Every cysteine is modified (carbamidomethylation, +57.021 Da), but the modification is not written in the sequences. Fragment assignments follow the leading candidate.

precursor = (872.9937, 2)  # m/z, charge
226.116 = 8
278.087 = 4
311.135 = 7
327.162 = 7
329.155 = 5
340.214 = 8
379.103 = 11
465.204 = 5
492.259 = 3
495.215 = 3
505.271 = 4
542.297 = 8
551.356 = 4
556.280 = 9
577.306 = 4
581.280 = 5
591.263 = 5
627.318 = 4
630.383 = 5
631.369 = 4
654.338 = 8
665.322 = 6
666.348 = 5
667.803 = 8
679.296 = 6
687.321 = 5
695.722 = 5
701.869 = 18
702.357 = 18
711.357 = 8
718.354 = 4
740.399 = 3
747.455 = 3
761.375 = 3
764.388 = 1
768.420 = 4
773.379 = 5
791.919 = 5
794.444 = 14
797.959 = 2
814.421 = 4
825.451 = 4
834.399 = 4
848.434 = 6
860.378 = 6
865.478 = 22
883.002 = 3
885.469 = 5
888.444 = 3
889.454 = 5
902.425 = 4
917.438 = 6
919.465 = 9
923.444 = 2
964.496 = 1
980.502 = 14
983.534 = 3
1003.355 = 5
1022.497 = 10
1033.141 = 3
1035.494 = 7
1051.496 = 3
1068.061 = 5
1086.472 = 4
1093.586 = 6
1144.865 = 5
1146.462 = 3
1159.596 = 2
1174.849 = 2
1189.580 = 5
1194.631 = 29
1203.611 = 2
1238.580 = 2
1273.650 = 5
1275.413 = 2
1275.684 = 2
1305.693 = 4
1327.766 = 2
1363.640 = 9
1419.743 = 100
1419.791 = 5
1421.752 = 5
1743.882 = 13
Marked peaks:
m/z 551.356: b5
m/z 631.369: y6
m/z 701.869: y13-NH3²⁺
m/z 794.444: y7
m/z 865.478: y8
m/z 980.502: y9
m/z 1093.586: y10
m/z 1194.631: y11
m/z 1419.743: y13
Possible peptides: {"VILPQTLDAYQVSVAK": 0.90}
Calculated monoisotopic mass: 1743.9771 Da; Intensity explained: 36%; Backbone bonds with an ion: 7 of 15

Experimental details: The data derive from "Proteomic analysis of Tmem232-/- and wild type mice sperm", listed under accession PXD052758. Sample: Mus musculus. The sample: material: sperm from caudal epididymis; time: 8 weeks old; multiplexed genotypes: Tmem232 knockout and wild type. Proteins were cut into peptides with trypsin. The instrument was timsTOF Pro. Fragments with a clear isotope pattern were recalculated as singly charged ions.